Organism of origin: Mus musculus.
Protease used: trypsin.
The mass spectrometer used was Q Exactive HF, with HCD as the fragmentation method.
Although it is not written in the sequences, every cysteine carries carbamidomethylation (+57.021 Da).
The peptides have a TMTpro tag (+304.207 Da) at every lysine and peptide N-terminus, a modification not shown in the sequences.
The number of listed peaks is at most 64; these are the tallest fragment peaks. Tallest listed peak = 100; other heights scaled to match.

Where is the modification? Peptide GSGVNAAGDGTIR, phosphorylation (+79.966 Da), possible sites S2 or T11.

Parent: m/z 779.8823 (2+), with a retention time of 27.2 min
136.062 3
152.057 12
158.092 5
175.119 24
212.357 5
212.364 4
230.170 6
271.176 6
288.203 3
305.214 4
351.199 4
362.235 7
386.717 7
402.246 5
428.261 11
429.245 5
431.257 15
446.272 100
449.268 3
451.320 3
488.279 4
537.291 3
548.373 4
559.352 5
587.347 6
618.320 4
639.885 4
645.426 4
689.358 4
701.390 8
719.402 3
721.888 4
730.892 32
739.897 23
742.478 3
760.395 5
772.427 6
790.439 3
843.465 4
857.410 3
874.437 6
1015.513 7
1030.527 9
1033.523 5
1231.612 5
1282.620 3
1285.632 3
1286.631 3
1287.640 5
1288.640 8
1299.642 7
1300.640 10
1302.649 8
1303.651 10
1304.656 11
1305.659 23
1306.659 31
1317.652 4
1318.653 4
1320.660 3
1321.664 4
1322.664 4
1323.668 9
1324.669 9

The ions y4 at 446.272, y9 at 874.437 and y11 at 1030.527 fit S2 and not T11. The answer is S2, corresponding to GS(ph)GVNAAGDGTIR.

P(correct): 99%
Peaks accounted for:
158.092,y1-NH3
175.119,y1
271.176,y2-NH3
288.203,y2
305.214,intact tag
362.235,b1
428.261,y4-H2O
429.245,y4-NH3
431.257,b2-H3PO4
446.272,y4
488.279,b3-H3PO4
587.347,b4-H3PO4
618.320,y6
689.358,y7
701.390,b5-H3PO4
730.892,precursor-H3PO4++
760.395,y8
772.427,b6-H3PO4
843.465,b7-H3PO4
857.410,y9-NH3
874.437,y9
1015.513,b9-H3PO4
1030.527,y11